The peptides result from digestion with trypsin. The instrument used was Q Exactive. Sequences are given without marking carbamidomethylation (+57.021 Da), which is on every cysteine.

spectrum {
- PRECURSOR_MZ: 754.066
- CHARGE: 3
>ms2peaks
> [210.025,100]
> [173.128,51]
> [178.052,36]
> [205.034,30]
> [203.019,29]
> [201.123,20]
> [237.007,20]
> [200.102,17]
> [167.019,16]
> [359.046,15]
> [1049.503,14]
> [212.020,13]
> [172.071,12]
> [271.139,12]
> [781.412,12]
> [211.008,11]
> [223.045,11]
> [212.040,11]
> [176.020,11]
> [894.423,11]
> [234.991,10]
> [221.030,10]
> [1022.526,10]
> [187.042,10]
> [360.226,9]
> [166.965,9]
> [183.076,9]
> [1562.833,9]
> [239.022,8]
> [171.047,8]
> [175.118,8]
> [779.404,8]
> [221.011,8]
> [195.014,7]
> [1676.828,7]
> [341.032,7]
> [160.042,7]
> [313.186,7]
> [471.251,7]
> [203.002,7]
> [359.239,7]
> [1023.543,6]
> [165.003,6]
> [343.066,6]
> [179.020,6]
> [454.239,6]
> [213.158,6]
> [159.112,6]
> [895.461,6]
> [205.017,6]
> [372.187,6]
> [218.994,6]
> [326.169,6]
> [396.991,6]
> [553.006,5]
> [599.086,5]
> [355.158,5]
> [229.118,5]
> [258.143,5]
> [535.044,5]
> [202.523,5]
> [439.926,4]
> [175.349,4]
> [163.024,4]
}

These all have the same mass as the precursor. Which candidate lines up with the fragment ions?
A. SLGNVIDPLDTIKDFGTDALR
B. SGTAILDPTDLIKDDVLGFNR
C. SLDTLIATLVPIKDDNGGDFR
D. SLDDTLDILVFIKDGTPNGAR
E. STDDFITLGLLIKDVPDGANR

A fits best. The number of matched b and y ions is 12 for A, 1 for B, 2 for C, 2 for D and 1 for E.

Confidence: 0.99
Fragment assignments: a2 = 173.128, y1 = 175.118, b2 = 201.123, b3 = 258.143, internal GNV = 271.139, internal IDP = 326.169, b4-NH3 = 355.158, y3 = 359.239, b4 = 372.187, b5 = 471.251, y7 = 779.404, y14++ = 781.412, y8 = 894.423, y16++ = 895.461, y9 = 1022.526, y15 = 1676.828